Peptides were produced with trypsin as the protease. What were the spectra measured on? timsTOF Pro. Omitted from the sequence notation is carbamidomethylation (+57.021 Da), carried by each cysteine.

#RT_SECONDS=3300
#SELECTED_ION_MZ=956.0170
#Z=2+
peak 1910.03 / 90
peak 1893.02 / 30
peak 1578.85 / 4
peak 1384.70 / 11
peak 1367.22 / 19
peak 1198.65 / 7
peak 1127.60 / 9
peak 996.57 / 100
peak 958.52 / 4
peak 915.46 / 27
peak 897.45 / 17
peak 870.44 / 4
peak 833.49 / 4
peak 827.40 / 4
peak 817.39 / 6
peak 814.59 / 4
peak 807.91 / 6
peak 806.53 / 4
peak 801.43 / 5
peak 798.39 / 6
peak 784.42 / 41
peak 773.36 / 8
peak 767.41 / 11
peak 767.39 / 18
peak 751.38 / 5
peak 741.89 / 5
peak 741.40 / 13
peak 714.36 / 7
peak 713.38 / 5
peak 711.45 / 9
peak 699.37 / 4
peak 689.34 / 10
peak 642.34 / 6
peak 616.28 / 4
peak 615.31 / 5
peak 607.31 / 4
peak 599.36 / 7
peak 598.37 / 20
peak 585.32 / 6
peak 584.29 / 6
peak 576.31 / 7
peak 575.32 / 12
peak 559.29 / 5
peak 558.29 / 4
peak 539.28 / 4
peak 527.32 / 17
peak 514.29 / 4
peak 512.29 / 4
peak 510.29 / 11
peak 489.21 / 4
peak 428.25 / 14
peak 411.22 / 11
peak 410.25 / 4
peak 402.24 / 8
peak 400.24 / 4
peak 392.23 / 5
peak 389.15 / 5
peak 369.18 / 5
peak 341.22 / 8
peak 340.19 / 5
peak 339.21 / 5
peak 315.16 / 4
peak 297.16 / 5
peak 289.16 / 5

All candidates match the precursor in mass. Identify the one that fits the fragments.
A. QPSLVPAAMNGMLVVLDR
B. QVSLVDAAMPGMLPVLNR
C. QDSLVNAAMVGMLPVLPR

B
Matched b and y ions stand at 0 for A, 15 for B and 0 for C.

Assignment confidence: 99%
Labelled peaks:
  289.16 y2
  297.16 b3-18
  315.16 b3
  389.15 DAAM internal
  402.24 y3
  411.22 b4-17
  428.25 b4
  510.29 b5-17
  527.32 b5
  598.37 y5
  642.34 b6
  711.45 y6
  713.38 b7
  767.39 b8-17
  784.42 b8
  897.45 b9-18
  915.46 b9
  996.57 y9
  1127.60 y10
  1198.65 y11
  1384.70 y13
  1578.85 y15-18